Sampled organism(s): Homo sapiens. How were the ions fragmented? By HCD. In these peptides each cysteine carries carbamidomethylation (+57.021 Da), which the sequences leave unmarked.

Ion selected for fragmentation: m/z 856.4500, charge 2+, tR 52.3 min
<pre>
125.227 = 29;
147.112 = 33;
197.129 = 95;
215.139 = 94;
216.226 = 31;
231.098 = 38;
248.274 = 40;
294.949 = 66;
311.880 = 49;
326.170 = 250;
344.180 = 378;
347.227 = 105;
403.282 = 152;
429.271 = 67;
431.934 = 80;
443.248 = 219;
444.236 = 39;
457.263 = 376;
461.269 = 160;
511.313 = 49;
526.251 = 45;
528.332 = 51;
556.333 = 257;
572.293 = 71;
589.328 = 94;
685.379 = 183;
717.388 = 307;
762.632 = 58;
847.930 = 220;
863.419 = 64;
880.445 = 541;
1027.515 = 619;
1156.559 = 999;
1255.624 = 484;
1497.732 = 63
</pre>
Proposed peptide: LTELVEFYQQNSLK
Match confidence: 0.99
Modified residues: none
Molecular formula: C78H122N18O25
Precursor mass error: +1.5 ppm
From protein: Proto-oncogene vav (VAV1, P15498)
Protein positions: 738-751
Organism: Homo sapiens
Order not fixed by the main ion series: L1-T2, S12-L13
Interpreted peaks:
147.112  y1
197.129  b2-H2O
215.139  b2
231.098  int(TE)
326.170  b3-H2O
344.180  b3
347.227  y3
429.271  a4
443.248  int(TELV)
457.263  b4
461.269  y4
556.333  b5
572.293  y5-NH3
589.328  y5
685.379  b6
717.388  y6
847.930  precursor-NH3^2
863.419  y7-NH3
880.445  y7
1027.515  y8
1156.559  y9
1255.624  y10